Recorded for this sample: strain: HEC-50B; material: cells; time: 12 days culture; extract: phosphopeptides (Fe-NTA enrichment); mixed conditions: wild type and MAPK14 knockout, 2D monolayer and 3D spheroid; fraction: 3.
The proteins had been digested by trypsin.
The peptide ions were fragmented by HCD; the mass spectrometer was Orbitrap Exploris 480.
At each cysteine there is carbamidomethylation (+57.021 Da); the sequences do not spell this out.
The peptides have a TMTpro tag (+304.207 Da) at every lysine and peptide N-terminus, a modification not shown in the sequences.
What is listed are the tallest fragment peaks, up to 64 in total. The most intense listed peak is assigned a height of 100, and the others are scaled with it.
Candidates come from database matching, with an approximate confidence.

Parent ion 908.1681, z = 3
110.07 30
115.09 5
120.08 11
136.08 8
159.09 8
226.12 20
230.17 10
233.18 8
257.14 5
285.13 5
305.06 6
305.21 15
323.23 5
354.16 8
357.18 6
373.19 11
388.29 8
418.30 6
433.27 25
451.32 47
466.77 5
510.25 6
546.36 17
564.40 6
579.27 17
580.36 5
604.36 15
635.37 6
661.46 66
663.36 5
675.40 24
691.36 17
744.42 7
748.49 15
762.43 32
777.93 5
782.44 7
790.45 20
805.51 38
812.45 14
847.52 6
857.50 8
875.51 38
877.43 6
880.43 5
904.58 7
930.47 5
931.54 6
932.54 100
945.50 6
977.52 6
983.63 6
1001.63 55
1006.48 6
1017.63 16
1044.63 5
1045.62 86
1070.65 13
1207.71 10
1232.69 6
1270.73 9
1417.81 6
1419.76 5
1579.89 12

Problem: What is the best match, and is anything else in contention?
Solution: QLESIGIPQFHS[Phospho]PVGSPLK [very high, 99%]

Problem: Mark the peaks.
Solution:
- 451.32: y1+
- 564.40: y2+
- 661.46: y3+
- 748.49: y4+
- 805.51: y5+
- 904.58: y6+
- 1001.63: y7+
- 433.27: b1+
- 546.36: b2+
- 675.40: b3+
- 762.43: b4+
- 875.51: b5+
- 932.54: b6+
- 1045.62: b7+
- 1270.73: b9+
- 1417.81: b10+
- 777.93: b11++
- 983.63: y7-H2O+
- 1070.65: y8-H3PO4+
- 1207.71: y9-H3PO4+
- 604.36: y9-H3PO4++
- 1579.89: y12-H3PO4+
- 790.45: y12-H3PO4++
- 744.42: b4-H2O+
- 857.50: b5-H2O+
- 812.45: b12-H3PO4++
- 847.52: a5+
- 1017.63: a7+
- 226.12: internal PQ
- 257.14: internal FH-CO
- 285.13: internal FH
- 305.06: internal HS[Phospho]
- 373.19: internal PQF
- 110.07: imm. H
- 120.08: imm. F
- 305.21: whole tag

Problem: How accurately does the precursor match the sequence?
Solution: theoretical_mz=908.1657; error=+2.7 ppm.

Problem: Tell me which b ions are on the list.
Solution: b1, b2, b3, b4, b5, b6, b7, b9, b10 and b11.